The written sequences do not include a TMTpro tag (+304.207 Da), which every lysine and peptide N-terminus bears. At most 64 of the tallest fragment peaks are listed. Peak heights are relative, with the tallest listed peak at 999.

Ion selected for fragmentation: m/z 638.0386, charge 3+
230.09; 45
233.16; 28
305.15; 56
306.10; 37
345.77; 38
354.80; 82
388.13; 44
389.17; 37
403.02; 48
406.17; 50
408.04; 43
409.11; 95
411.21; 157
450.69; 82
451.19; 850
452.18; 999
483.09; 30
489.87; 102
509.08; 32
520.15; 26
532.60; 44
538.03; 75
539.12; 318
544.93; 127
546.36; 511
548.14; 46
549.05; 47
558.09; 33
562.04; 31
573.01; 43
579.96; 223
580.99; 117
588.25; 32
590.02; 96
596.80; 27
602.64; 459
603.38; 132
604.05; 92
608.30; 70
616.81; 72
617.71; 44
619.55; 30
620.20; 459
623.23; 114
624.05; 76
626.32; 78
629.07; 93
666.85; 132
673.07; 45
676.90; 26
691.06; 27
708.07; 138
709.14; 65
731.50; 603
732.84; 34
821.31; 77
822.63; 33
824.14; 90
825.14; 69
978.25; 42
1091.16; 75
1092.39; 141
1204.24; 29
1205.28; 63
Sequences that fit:
  IYENPGIIQEK | 0.99
Mods: only the fixed ones | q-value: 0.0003 | Neutral mass: 1911.094 Da | Order not fixed by the main ion series: I1-N4, P5-G6
Fragment ions:
y3²⁺: 354.80
y4²⁺: 411.21
y1: 451.19
b5-H2O²⁺: 452.18
b6²⁺: 489.87
y7²⁺: 544.93
b7²⁺: 546.36
y2-H2O: 562.04
y2: 579.96
b8²⁺: 602.64
b9²⁺: 666.85
y3-NH3: 691.06
y3: 708.07
y3 isotope: 709.14
b10²⁺: 731.50
y4: 821.31
b4: 824.14
b6: 978.25

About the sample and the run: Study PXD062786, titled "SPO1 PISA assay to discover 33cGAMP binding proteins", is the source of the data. Organism(s): Bacillus phage SPO1. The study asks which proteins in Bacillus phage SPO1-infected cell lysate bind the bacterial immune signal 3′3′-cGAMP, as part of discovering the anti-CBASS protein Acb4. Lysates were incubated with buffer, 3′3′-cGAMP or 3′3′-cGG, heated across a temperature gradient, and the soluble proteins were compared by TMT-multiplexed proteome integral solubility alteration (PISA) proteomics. Sample details: material: phage-infected cell lysate; extract: soluble protein after heat treatment (PISA); multiplexed conditions: buffer control, 3′3′-cGAMP 200 µM, 3′3′-cGG 200 µM; heat gradient 48–58 °C. The protein sample was treated with trypsin for digestion. Fragmentation was carried out by CID, with Orbitrap Eclipse as the instrument. The fragment scans are low resolution (about ±0.5 m/z).